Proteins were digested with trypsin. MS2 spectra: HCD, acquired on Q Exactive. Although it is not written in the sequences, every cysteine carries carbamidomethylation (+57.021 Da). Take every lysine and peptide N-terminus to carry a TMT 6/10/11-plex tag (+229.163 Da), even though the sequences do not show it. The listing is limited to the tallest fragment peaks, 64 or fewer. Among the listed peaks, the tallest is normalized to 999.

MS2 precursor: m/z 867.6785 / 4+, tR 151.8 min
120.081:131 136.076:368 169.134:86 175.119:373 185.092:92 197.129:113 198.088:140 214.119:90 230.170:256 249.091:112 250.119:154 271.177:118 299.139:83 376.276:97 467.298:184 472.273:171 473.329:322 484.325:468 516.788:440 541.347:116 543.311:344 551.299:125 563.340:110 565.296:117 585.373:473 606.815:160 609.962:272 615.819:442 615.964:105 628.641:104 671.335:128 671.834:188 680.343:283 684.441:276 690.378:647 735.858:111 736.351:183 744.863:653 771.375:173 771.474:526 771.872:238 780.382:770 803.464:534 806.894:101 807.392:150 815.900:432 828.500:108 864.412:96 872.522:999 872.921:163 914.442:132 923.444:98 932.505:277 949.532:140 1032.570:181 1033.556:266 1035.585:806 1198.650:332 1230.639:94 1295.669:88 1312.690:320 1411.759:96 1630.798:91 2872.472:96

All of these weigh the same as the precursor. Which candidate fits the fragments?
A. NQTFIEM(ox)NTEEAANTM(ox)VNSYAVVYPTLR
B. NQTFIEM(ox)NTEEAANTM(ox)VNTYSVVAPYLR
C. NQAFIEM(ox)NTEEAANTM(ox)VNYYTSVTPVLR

NQAFIEM(ox)NTEEAANTM(ox)VNYYTSVTPVLR, option C. Matches (b and y ions) = 2 for A, 2 for B and 15 for C.

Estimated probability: 0.90
What each peak is: 872.522 [y8], 1035.585 [y9], 690.378 [b4], 803.464 [b5], 771.474 [y7], 585.373 [y5], 484.325 [y4], 175.119 [y1], 136.076 [imm Y], 543.311 [b3], 1198.650 [y10], 1312.690 [y11], 932.505 [b6], 684.441 [y6], 230.170 [tag ion], 467.298 [y4-NH3], 472.273 [b2], 120.081 [imm F], 271.177 [y2-NH3], 197.129 [int PV], 249.091 [int TM(ox)], 1411.759 [y12], 1230.639 [b9-CH4SO], 1630.798 [b13-CH4SO], 214.119 [int VN], 1295.669 [y11-NH3], 169.134 [int PV-CO]